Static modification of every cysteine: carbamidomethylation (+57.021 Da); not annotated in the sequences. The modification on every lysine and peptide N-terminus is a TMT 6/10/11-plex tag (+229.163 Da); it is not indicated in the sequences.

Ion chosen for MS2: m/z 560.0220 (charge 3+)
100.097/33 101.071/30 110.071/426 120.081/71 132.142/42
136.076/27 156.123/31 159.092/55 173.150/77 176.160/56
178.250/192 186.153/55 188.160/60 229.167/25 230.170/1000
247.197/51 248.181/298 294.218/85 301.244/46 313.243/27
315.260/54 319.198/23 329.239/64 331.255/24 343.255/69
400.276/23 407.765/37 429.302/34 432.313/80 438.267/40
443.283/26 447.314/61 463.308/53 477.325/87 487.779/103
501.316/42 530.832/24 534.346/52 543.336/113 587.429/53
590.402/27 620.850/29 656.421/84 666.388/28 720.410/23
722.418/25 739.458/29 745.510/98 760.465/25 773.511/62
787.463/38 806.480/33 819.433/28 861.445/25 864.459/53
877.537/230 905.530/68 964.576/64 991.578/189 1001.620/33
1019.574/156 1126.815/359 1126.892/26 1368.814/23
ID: KWVESITK - highly likely
Calculated monoisotopic mass: 1677.0434 Da
Share of listed intensity explained: 29%
Precursor neutral mass: 1677.044 Da
Stretches of unproven order: T7-K8
Ion assignments: W immonium 159.092; tag ion 230.170; b1^2+ 294.218; y2 477.325; b4^2+ 501.316; b1 587.429; y3 590.402; a2 745.510; b2 773.511; y5 806.480; b4 1001.620

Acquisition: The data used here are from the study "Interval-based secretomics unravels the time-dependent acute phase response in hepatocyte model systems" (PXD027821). The sample was prepared from Homo sapiens. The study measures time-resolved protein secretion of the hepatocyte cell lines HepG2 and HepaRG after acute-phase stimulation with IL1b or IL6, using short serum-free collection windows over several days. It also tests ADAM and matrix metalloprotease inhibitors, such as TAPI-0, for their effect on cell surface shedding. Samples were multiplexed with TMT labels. Proteins were cut into peptides with trypsin. Mass spectrometer used: Q Exactive.